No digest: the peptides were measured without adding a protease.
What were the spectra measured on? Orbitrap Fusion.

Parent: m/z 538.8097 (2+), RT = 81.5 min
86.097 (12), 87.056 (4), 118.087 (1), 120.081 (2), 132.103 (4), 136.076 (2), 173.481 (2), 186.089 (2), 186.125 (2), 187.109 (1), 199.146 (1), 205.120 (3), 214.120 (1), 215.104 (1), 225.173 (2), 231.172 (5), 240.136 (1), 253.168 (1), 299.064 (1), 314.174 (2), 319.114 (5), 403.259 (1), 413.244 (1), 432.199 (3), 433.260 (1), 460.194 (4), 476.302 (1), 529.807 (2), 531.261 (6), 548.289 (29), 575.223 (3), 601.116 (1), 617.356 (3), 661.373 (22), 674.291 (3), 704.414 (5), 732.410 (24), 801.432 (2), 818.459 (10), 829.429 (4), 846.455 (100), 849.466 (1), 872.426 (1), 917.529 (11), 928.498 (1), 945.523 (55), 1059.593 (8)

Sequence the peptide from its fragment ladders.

Taking the precursor at m/z 538.8097 with its charge of 2+, we get a neutral mass of 1075.605 Da.

b ions in order from the N-terminus, measured from a proton (1.007):
b? 433.260: +432.253 = unidentified residues
b? 548.289: +115.029 = D
b? 661.373: +113.084 = L/I
b? 732.410: +71.037 = A
b? 846.455: +114.045 = N
b? 945.523: +99.068 = V
The gap from the last b ion to the whole peptide (MH+, less water) is 113.08, which corresponds to L/I

Combined: [432.253]DLANVL. These steps give only the mass of each gap. Mass does not tell L from I, so L stands for either.

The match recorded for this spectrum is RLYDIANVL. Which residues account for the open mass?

Gap 432.253 -> RLY (432.249)
The whole peptide comes to 1075.603 Da, against 1075.605 measured.

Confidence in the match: 99%
Labelled peaks: 846.455 (b(7)), 945.523 (b(8)), 548.289 (b(4)), 732.410 (b(6)), 661.373 (b(5)), 86.097 (immonium L/I), 917.529 (a(8)), 818.459 (a(7)), 531.261 (b(4)-NH3), 704.414 (a(6)), 231.172 (y(2)), 132.103 (y(1)), 87.056 (immonium N), 829.429 (b(7)-NH3), 136.076 (immonium Y), 186.089 (internal AN), 186.125 (internal NV-CO), 529.807 (parent-H2O^2), 253.168 (b(2)-NH3), 214.120 (internal NV), 433.260 (b(3)), 928.498 (b(8)-NH3)